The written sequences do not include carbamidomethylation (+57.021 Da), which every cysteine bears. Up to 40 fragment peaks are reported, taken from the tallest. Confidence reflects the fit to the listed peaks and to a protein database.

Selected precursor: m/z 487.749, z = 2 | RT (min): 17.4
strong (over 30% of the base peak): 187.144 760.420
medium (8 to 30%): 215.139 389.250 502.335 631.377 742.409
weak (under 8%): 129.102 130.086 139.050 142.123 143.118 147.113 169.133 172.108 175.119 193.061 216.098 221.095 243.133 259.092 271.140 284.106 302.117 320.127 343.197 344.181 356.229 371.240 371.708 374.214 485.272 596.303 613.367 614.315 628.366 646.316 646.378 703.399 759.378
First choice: SAGLSTGEPR
Confidence: highly likely
Mods: none; Formula: C39H67N13O16; Theoretical neutral mass: 973.4829 Da; Matched intensity: 3%; Bond coverage: 3 of 9; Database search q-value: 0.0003; Species: Phaffia rhodozyma; Observed mass: 973.483 Da; Stretches of unproven order: S1-G3, S5-P9
Interpreted peaks: 646.316 -> y6; 175.119 -> y1; 216.098 -> b3; 271.140 -> y5-18(2+)

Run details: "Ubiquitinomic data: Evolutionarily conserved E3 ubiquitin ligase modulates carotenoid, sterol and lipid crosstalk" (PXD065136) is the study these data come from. Sampled organism(s): Phaffia rhodozyma. Experimental condition: strain: CBS 6938; material: cells; time: 12 h culture; extract: K-ε-GG ubiquitin remnant peptide enrichment. Peptides were generated by digestion with trypsin. The spectra come from Q Exactive HF-X, and fragmentation was by HCD.